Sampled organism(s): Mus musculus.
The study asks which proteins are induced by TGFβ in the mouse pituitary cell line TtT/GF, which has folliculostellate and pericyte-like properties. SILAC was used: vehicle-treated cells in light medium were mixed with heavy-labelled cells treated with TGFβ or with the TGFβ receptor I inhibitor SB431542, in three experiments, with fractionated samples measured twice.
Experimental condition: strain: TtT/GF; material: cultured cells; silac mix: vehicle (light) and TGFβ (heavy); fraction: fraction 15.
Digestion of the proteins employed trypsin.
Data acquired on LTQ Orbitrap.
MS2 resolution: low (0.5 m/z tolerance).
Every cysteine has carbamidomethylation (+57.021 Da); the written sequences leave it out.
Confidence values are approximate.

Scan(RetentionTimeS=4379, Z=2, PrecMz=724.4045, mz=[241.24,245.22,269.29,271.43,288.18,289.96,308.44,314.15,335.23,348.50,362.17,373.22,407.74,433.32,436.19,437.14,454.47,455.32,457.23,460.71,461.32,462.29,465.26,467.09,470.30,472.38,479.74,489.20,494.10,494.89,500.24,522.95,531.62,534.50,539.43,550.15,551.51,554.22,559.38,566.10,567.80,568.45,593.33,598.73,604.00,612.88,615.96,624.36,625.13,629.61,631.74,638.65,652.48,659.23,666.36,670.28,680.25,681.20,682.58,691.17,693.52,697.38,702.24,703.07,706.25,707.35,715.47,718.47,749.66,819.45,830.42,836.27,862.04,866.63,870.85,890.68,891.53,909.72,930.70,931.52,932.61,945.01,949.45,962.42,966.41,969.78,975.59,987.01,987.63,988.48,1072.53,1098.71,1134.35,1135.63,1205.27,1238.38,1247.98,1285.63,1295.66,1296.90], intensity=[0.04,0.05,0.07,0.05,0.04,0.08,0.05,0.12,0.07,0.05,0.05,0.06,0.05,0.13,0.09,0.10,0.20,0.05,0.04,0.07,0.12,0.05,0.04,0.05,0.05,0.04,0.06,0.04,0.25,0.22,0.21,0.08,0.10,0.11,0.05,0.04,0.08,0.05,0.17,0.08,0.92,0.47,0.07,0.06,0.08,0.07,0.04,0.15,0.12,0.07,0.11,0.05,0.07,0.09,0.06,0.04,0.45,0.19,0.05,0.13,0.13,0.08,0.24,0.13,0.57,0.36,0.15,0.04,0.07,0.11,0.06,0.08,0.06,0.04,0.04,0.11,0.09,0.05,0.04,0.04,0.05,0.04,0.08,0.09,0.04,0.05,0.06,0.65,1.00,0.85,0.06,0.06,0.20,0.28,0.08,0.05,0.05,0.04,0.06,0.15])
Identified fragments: 289.96 -> y2, 314.15 -> b3, 433.32 -> a4, 461.32 -> b4, 462.29 -> b4 iso1, 500.24 -> y4, 567.80 -> y9++, 624.36 -> y10++, 715.47 -> prec-H2O++, 819.45 -> b7, 890.68 -> y7, 987.63 -> y8, 1134.35 -> y9, 1295.66 -> b11
Leading candidate: SLIFPNFEPLHK[Label:13C(6)]
Reliability: very strong
Modifications: a heavy SILAC label on K12 | Molecular formula: C64[13C]6H104N16O17 | Monoisotopic mass: 1446.7967 Da | Precursor mass error: -1.5 ppm | Explained intensity: 26% | Protein match: FERM, ARHGEF and pleckstrin domain-containing protein 1 (Farp1, F8VPU2) | Position in protein: 584-595 | Protein's organism: Mus musculus | Order not fixed by the main ion series: S1-L2, N6-F7, P9-L10